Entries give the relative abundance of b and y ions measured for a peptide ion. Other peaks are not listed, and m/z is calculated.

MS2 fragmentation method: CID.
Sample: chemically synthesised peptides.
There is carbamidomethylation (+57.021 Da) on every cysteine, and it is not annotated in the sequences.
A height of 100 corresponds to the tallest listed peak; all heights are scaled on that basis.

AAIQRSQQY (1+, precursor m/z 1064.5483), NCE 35
310.140 / 2% "y(2)"; 384.224 / 9% "b(4)";
438.198 / 2% "y(3)"; 525.230 / 2% "y(4)";
540.325 / 53% "b(5)"; 627.357 / 29% "b(6)";
681.331 / 21% "y(5)"; 755.416 / 39% "b(7)";
809.390 / 14% "y(6)"; 883.474 / 100% "b(8)";
922.474 / 10% "y(7)"; 993.511 / 6% "y(8)"

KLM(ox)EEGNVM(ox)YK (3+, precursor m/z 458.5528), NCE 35
147.113 / 13% "y(1)"; 195.114 / 2% "b(3)++";
229.109 / 5% "y(3)++"; 242.186 / 16% "b(2)";
259.636 / 6% "b(4)++"; 278.644 / 30% "y(4)++";
310.176 / 60% "y(2)"; 324.157 / 48% "b(5)++";
335.665 / 33% "y(5)++"; 352.668 / 25% "b(6)++";
364.176 / 29% "y(6)++"; 389.222 / 50% "b(3)";
409.689 / 39% "b(7)++"; 428.697 / 9% "y(7)++";
457.212 / 1% "y(3)"; 493.218 / 20% "y(8)++";
518.264 / 26% "b(4)"; 532.741 / 28% "b(9)++";
556.280 / 100% "y(4)"; 566.736 / 10% "y(9)++";
614.273 / 32% "b(10)++"; 623.278 / 18% "y(10)++";
647.307 / 29% "b(5)"; 670.323 / 31% "y(5)";
704.328 / 23% "b(6)"; 727.344 / 30% "y(6)";
818.371 / 30% "b(7)"; 856.387 / 1% "y(7)";
917.440 / 1% "b(8)"; 1064.475 / 1% "b(9)"

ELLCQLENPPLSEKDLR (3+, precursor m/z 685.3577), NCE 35
243.134 / 5% "b(2)"; 266.166 / 1% "y(4)++";
288.203 / 37% "y(2)"; 330.687 / 1% "y(5)++";
356.218 / 4% "b(3)"; 374.203 / 9% "y(6)++";
403.230 / 3% "y(3)"; 479.272 / 7% "y(8)++";
516.249 / 3% "b(4)"; 527.798 / 87% "y(9)++";
531.325 / 4% "y(4)"; 584.820 / 35% "y(10)++";
644.307 / 5% "b(5)"; 649.341 / 94% "y(11)++";
660.367 / 2% "y(5)"; 705.883 / 76% "y(12)++";
747.400 / 1% "y(6)"; 757.391 / 5% "b(6)";
769.912 / 87% "y(13)++"; 826.422 / 1% "b(14)++";
849.928 / 100% "y(14)++"; 860.484 / 1% "y(7)";
883.935 / 28% "b(15)++"; 886.434 / 5% "b(7)";
906.470 / 51% "y(15)++"; 940.477 / 1% "b(16)++";
957.536 / 2% "y(8)"; 963.012 / 1% "y(16)++";
1000.477 / 9% "b(8)"; 1054.589 / 3% "y(9)";
1097.530 / 1% "b(9)"; 1168.632 / 1% "y(10)";
1194.582 / 1% "b(10)"; 1297.675 / 1% "y(11)";
1307.666 / 1% "b(11)"; 1394.698 / 1% "b(12)";
1410.759 / 1% "y(12)"; 1523.741 / 1% "b(13)"

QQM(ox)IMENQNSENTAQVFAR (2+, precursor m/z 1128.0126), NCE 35
393.224 / 70% "y(3)"; 404.160 / 5% "b(3)";
492.293 / 57% "y(4)"; 517.244 / 5% "b(4)";
518.265 / 1% "y(9)++"; 620.352 / 88% "y(5)";
648.284 / 7% "b(5)"; 682.831 / 2% "y(12)++";
691.389 / 60% "y(6)"; 777.327 / 10% "b(6)";
792.436 / 58% "y(7)"; 804.374 / 2% "y(14)++";
869.894 / 9% "y(15)++"; 891.370 / 8% "b(7)";
906.479 / 94% "y(8)"; 999.954 / 18% "y(17)++";
1019.428 / 18% "b(8)"; 1035.522 / 48% "y(9)";
1063.983 / 95% "y(18)++"; 1122.554 / 12% "y(10)";
1133.471 / 2% "b(9)"; 1220.503 / 11% "b(10)";
1236.597 / 80% "y(11)"; 1349.546 / 14% "b(11)";
1364.655 / 41% "y(12)"; 1463.589 / 14% "b(12)";
1478.698 / 100% "y(13)"; 1564.637 / 11% "b(13)";
1607.741 / 68% "y(14)"; 1635.674 / 8% "b(14)";
1738.781 / 39% "y(15)"; 1763.732 / 15% "b(15)";
1851.865 / 9% "y(16)"; 1862.801 / 27% "b(16)";
1998.901 / 15% "y(17)"

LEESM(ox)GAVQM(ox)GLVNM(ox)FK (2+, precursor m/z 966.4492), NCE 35
294.181 / 4% "y(2)"; 372.177 / 4% "b(3)";
441.217 / 13% "y(3)"; 459.209 / 3% "b(4)";
486.238 / 1% "y(8)++"; 550.267 / 1% "y(9)++";
555.260 / 68% "y(4)"; 606.244 / 5% "b(5)";
635.320 / 2% "y(11)++"; 654.328 / 40% "y(5)";
663.265 / 4% "b(6)"; 734.303 / 16% "b(7)";
737.349 / 13% "y(13)++"; 767.412 / 12% "y(6)";
780.865 / 19% "y(14)++"; 824.433 / 58% "y(7)";
833.371 / 37% "b(8)"; 845.386 / 30% "y(15)++";
909.907 / 9% "y(16)++"; 961.430 / 1% "b(9)";
971.469 / 7% "y(8)"; 1099.527 / 100% "y(9)";
1108.465 / 22% "b(10)"; 1165.486 / 6% "b(11)";
1198.596 / 60% "y(10)"; 1269.633 / 12% "y(11)";
1278.570 / 31% "b(12)"; 1326.654 / 45% "y(12)";
1377.639 / 48% "b(13)"; 1473.690 / 7% "y(13)";
1491.682 / 11% "b(14)"; 1560.722 / 4% "y(14)";
1638.717 / 8% "b(15)"; 1689.765 / 1% "y(15)";
1785.786 / 7% "b(16)"

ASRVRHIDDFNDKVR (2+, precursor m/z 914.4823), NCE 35
274.187 / 1% "y(2)"; 315.178 / 1% "b(3)";
402.282 / 22% "y(3)"; 414.246 / 1% "b(4)";
468.262 / 1% "b(8)++"; 517.309 / 3% "y(4)";
525.776 / 1% "b(9)++"; 570.347 / 2% "b(5)";
599.310 / 1% "b(10)++"; 631.352 / 1% "y(5)";
656.331 / 1% "b(11)++"; 707.406 / 1% "b(6)";
707.863 / 1% "y(11)++"; 713.845 / 10% "b(12)++";
757.397 / 1% "y(12)++"; 778.421 / 45% "y(6)";
820.490 / 3% "b(7)"; 827.426 / 27% "b(14)++";
835.448 / 1% "y(13)++"; 878.964 / 5% "y(14)++";
893.448 / 100% "y(7)"; 935.517 / 67% "b(8)";
1008.474 / 3% "y(8)"; 1050.544 / 20% "b(9)";
1121.559 / 1% "y(9)"; 1197.612 / 1% "b(10)";
1258.617 / 5% "y(10)"; 1311.655 / 2% "b(11)";
1414.719 / 1% "y(11)"; 1426.682 / 14% "b(12)";
1513.787 / 1% "y(12)"; 1653.846 / 7% "b(14)"

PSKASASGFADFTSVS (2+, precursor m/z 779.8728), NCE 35
292.150 / 3% "y(3)"; 313.187 / 25% "b(3)";
384.224 / 11% "b(4)"; 393.198 / 8% "y(4)";
417.211 / 22% "b(9)++"; 471.256 / 17% "b(5)";
510.243 / 18% "b(11)++"; 540.266 / 17% "y(5)";
542.293 / 35% "b(6)"; 629.325 / 45% "b(7)";
634.301 / 23% "b(13)++"; 655.293 / 17% "y(6)";
677.817 / 24% "b(14)++"; 686.347 / 40% "b(8)";
687.830 / 30% "y(14)++"; 726.330 / 48% "y(7)";
727.352 / 100% "b(15)++"; 731.346 / 16% "y(15)++";
833.415 / 58% "b(9)"; 873.399 / 9% "y(8)";
904.452 / 41% "b(10)"; 930.420 / 12% "y(9)";
1017.452 / 16% "y(10)"; 1019.479 / 79% "b(11)";
1088.490 / 14% "y(11)"; 1166.548 / 39% "b(12)";
1175.521 / 7% "y(12)"; 1246.559 / 5% "y(13)";
1267.595 / 26% "b(13)"; 1354.627 / 10% "b(14)";
1374.654 / 4% "y(14)"; 1453.696 / 1% "b(15)";
1461.686 / 2% "y(15)"

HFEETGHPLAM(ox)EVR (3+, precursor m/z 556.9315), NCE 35
175.119 / 3% "y(1)"; 202.119 / 1% "y(3)++";
274.187 / 45% "y(2)"; 285.135 / 23% "b(2)";
311.155 / 1% "y(5)++"; 351.148 / 1% "b(6)++";
367.697 / 1% "y(6)++"; 403.230 / 3% "y(3)";
414.177 / 3% "b(3)"; 416.223 / 100% "y(7)++";
419.678 / 54% "b(7)++"; 468.204 / 5% "b(8)++";
484.753 / 4% "y(8)++"; 513.263 / 2% "y(9)++";
524.746 / 15% "b(9)++"; 543.220 / 10% "b(4)";
550.265 / 6% "y(4)"; 560.265 / 1% "b(10)++";
563.787 / 2% "y(10)++"; 621.302 / 26% "y(5)";
628.309 / 8% "y(11)++"; 633.782 / 6% "b(11)++";
644.267 / 3% "b(5)"; 692.830 / 55% "y(12)++";
698.304 / 65% "b(12)++"; 701.289 / 30% "b(6)";
734.387 / 23% "y(6)"; 747.838 / 7% "b(13)++";
766.364 / 72% "y(13)++"; 831.439 / 75% "y(7)";
838.348 / 51% "b(7)"; 968.498 / 1% "y(8)";
1025.520 / 1% "y(9)"; 1048.485 / 1% "b(9)";
1119.522 / 1% "b(10)"; 1255.610 / 1% "y(11)";
1266.557 / 1% "b(11)"